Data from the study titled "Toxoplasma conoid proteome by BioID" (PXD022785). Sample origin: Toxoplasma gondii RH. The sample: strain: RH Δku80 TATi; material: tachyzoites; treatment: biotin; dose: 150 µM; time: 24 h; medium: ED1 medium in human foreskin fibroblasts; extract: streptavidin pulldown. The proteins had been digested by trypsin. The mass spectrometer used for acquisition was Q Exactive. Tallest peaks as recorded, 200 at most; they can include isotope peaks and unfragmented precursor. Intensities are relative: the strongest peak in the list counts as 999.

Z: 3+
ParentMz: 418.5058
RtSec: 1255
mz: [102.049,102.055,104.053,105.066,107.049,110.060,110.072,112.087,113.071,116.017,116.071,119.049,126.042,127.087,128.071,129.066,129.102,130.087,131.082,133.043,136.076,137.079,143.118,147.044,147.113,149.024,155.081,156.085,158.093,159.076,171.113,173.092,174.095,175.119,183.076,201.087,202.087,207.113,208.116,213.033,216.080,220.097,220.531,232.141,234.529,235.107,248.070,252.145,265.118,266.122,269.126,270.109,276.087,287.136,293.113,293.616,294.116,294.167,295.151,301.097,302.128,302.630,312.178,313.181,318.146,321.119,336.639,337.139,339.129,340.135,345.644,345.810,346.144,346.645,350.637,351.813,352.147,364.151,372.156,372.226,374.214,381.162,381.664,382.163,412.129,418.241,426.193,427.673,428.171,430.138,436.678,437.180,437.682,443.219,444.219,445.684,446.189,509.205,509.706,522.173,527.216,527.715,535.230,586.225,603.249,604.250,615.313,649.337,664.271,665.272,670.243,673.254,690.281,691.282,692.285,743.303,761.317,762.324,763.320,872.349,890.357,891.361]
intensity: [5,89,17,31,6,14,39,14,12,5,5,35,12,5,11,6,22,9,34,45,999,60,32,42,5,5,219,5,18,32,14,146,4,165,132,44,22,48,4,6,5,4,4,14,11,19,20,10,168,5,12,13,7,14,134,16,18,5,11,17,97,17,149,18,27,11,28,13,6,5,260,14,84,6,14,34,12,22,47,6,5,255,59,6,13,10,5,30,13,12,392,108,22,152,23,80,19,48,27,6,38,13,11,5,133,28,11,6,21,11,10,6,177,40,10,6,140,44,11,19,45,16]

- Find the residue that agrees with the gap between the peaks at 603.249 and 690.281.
  gap=87.032; residue=serine (S); residue mass=87.032

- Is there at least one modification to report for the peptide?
  Yes. The peptide carries the following: carbamidomethylation on C7.

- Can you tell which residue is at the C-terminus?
  Arginine, R.

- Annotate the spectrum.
  175.119 -> y1 +R, 312.178 -> y2 +H, 443.219 -> y3 +M, 603.249 -> y4 +C[+57.0215], 302.128 -> y4++, 690.281 -> y5 +S, 345.644 -> y5++, 761.317 -> y6 +A, 381.162 -> y6++, 890.357 -> y7 +E, 445.684 -> y7++, 527.216 -> y8++ +Y, 351.813 -> y8+++, 201.087 -> b2 +EA, 364.151 -> b3 +Y, 158.093 -> y1-NH3, 294.167 -> y2-H2O, 295.151 -> y2-NH3, 426.193 -> y3-NH3, 586.225 -> y4-NH3, 673.254 -> y5-NH3, 336.639 -> y5-H2O++, 743.303 -> y6-H2O, 372.156 -> y6-H2O++, 872.349 -> y7-H2O, 436.678 -> y7-H2O++, 183.076 -> b2-H2O, 102.055 -> a1, 173.092 -> a2, 131.082 -> int(AS-CO), 159.076 -> int(AS), 207.113 -> int(AY-CO), 235.107 -> int(AY), 248.070 -> int(SC[+57.0215]), 265.118 -> int(YE-CO), 293.113 -> int(YE), 104.053 -> immonium M, 110.072 -> immonium H, 112.087 -> immonium R-NH3, 133.043 -> immonium C(cam), 136.076 -> immonium Y, 137.079 -> immonium Y isotope, 174.095 -> a2 isotope, 208.116 -> int(AY-CO) isotope, 266.122 -> int(YE-CO) isotope, 294.116 -> int(YE) isotope, 302.630 -> y4++ isotope, 313.181 -> y2 isotope, 337.139 -> y5-H2O++ isotope, 346.144 -> y5++ isotope, 346.645 -> y5++ 2nd isotope, 352.147 -> y8+++ isotope, 381.664 -> y6++ isotope, 382.163 -> y6++ 2nd isotope, 437.180 -> y7-H2O++ isotope, 437.682 -> y7-H2O++ 2nd isotope, 444.219 -> y3 isotope, 446.189 -> y7++ isotope, 527.715 -> y8++ isotope, 604.250 -> y4 isotope, 691.282 -> y5 isotope, 692.285 -> y5 2nd isotope, 762.324 -> y6 isotope, 891.361 -> y7 isotope

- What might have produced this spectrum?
  EAYEASC[+57.0215]MHR
Confidence: high, 99%